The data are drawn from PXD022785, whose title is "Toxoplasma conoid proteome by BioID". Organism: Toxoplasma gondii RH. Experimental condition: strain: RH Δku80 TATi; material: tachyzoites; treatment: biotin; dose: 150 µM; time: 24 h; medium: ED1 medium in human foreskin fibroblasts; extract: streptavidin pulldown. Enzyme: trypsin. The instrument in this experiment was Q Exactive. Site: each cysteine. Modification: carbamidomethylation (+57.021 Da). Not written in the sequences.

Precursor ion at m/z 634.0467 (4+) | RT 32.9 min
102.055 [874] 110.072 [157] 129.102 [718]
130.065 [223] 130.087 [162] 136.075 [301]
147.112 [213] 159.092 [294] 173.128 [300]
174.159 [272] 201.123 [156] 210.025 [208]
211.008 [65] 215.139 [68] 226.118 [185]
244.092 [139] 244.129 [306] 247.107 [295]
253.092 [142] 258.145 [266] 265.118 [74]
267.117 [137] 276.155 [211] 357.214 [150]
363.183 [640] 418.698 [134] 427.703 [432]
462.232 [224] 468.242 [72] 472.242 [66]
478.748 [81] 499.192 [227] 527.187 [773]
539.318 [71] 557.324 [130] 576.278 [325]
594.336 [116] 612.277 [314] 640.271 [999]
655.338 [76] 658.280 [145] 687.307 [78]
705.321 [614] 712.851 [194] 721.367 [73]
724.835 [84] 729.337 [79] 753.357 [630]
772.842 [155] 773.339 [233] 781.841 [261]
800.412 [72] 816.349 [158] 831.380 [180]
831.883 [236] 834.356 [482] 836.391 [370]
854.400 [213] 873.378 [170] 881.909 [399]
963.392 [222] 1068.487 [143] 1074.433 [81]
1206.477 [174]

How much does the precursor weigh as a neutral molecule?
(m/z − 1.00728) × 4 = 2532.158 Da.

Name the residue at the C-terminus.
Lysine, K.

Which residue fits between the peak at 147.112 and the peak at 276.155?
Gap of 129.043 observed, consistent with residue mass 129.043 for glutamate (E).

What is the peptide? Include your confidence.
{"EYDHLITVDKIDQEEENWEK": 0.99}

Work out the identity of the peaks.
102.055 (a1), 110.072 (immonium H), 129.102 (y1-H2O), 130.087 (y1-NH3), 136.075 (immonium Y), 147.112 (y1), 159.092 (immonium W), 173.128 (int TV-CO), 201.123 (int TV), 215.139 (int IT), 244.092 (int DQ), 244.129 (int DK), 253.092 (int DH), 258.145 (y2-H2O), 265.118 (a2), 276.155 (y2), 357.214 (int DKI), 427.703 (b7-H2O++), 462.232 (y3), 472.242 (int DKID), 527.187 (b4-H2O), 576.278 (y4), 640.271 (b5-H2O), 655.338 (b11-H2O++), 658.280 (b5), 687.307 (y5-H2O), 705.321 (y5), 712.851 (b12-H2O++), 753.357 (b18+++), 772.842 (y12-H2O++), 773.339 (y12-NH3++), 781.841 (y12++), 816.349 (y6-H2O), 831.380 (y13++), 831.883 (y13++ 13C), 834.356 (y6), 854.400 (b7-H2O), 881.909 (y14++), 963.392 (y7), 1068.487 (b9-H2O), 1074.433 (y8-NH3), 1206.477 (y9)

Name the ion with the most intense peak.
m/z 640.271 is labelled b5-H2O, which refers to the first 5 residues (EYDHL), charge 1+ after loss of water.